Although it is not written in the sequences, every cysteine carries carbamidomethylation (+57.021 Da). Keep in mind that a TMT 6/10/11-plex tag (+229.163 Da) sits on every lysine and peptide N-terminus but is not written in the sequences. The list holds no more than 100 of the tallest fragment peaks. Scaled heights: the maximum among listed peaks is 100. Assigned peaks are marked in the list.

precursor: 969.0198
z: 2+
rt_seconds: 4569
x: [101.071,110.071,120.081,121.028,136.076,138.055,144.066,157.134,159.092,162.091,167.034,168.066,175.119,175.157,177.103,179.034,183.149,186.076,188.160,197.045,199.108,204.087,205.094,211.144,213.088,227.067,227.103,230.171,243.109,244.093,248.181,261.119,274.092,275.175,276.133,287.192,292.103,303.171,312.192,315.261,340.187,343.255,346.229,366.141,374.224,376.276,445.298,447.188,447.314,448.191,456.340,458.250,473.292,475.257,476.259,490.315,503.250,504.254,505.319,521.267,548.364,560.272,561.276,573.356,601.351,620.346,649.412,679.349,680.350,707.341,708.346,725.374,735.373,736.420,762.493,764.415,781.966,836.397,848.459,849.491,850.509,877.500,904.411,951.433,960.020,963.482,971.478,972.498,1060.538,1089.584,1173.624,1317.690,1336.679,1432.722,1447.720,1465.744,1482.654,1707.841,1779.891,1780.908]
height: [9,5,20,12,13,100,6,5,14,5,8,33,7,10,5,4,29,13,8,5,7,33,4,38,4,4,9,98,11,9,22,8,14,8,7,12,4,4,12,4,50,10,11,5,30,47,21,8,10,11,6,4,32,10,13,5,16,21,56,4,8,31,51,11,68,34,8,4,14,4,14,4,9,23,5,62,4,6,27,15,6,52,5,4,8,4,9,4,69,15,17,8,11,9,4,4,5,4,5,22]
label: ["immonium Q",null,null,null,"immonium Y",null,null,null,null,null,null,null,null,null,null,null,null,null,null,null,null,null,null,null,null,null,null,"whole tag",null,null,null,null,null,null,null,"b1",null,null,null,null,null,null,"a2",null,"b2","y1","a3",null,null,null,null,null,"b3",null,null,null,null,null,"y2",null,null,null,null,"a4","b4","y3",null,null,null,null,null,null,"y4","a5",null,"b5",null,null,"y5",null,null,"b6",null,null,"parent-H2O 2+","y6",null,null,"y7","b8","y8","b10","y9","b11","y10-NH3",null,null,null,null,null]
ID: GSVQYLPDLDDEK
Estimated confidence: 99%
Modifications: only the fixed ones
Formula: C80[13C]8H139N17[15N]2O29
Share of listed intensity explained: 46%
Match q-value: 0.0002
Source protein: Fetuin B (FETUB, A0A8C0NZ33)
Organism: Canis lupus
Precursor neutral mass: 1936.025 Da
Order taken from the database: none

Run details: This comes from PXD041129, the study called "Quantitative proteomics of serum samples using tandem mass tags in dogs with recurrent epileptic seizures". Biological source: Canis lupus. Serum proteins reduced, alkylated, acetone precipitated, trypsin digested, TMT six-plex labeled, combined with internal standard pool; nanoLC C18 120 min gradient, Q Exactive Plus DDA Top8. Recorded for this sample: material: serum. Protease: trypsin.